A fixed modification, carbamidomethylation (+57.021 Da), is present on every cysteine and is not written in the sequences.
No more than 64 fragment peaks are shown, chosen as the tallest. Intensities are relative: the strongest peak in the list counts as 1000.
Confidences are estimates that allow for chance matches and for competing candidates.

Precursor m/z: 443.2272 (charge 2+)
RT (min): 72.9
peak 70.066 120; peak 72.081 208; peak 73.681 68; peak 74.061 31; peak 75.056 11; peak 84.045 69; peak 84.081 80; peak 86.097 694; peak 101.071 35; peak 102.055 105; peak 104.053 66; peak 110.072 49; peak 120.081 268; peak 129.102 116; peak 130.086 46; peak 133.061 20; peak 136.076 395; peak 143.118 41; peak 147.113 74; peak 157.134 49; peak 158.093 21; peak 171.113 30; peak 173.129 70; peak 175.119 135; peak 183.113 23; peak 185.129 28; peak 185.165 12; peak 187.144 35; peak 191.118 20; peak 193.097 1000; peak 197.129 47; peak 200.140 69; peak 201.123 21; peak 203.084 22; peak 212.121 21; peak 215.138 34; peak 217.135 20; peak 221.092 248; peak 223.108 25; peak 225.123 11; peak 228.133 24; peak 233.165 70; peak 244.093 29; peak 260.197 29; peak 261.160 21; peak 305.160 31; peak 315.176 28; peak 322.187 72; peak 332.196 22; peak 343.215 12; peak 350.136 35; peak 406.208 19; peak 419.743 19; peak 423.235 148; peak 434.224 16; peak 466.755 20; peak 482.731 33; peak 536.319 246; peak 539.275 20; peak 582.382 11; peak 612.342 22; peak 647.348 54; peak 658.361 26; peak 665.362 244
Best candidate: GYELTFR
Probability: 99%
Molecular formula: C41H60N10O12
Monoisotopic mass: 884.4392 Da
Mass error: +0.7 ppm
Bonds covered: 5 of 6
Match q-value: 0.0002
Neutral mass: 884.440 Da
Residues whose order the peaks leave open: G1-Y2
Matched peaks: 74.061 imm(T) | 84.045 imm(E-H2O) | 86.097 imm(L/I) | 102.055 imm(E) | 120.081 imm(F) | 136.076 imm(Y) | 158.093 y1-NH3 | 175.119 y1 | 187.144 int LT-CO | 193.097 a2 | 197.129 int LT-H2O | 203.084 b2-H2O | 215.138 int LT | 221.092 b2 | 305.160 y2-NH3 | 322.187 y2 | 350.136 b3 | 406.208 y3-NH3 | 423.235 y3 | 434.224 prec-H2O++ | 536.319 y4 | 647.348 y5-H2O | 665.362 y5

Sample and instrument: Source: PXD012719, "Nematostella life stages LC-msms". The sample is from Nematostella vectensis. The study compares proteomes, especially toxin abundances, across life stages of the sea anemone Nematostella vectensis. Unfertilized eggs (4 replicates) were re-run separately from other stages to avoid carry-over of abundant adult toxins, and one adult female sample was re-run for comparability with the earlier dataset. Protease: trypsin. Acquired on Q Exactive with HCD.